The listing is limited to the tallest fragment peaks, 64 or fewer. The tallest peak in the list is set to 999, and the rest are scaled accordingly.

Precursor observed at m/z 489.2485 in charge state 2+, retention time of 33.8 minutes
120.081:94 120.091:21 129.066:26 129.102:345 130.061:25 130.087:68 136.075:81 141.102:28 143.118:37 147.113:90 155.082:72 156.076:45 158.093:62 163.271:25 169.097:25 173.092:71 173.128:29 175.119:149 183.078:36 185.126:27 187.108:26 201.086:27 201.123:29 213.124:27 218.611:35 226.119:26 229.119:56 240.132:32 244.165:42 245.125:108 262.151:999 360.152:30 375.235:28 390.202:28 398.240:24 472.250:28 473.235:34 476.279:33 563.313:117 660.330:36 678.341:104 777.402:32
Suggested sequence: EAVDSTLSR
Probability: 99%
Elemental formula: C39H68N12O17
Residues the ladder does not order: E1-A2
Explained peaks: 158.09 -> y1-17, 173.09 -> a2, 173.13 -> internal LS-28, 175.12 -> y1, 183.08 -> b2-18, 201.09 -> b2, 201.12 -> internal LS, 245.13 -> y2-17, 262.15 -> y2, 375.24 -> y3, 476.28 -> y4, 563.31 -> y5, 660.33 -> y6-18, 678.34 -> y6, 777.40 -> y7

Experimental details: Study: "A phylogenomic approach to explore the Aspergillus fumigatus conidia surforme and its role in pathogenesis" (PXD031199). Recorded for this sample: material: conidial surface peptides (trypsin shaving); medium: potato dextrose agar. The sample was digested using trypsin. Spectra were acquired on Q Exactive HF.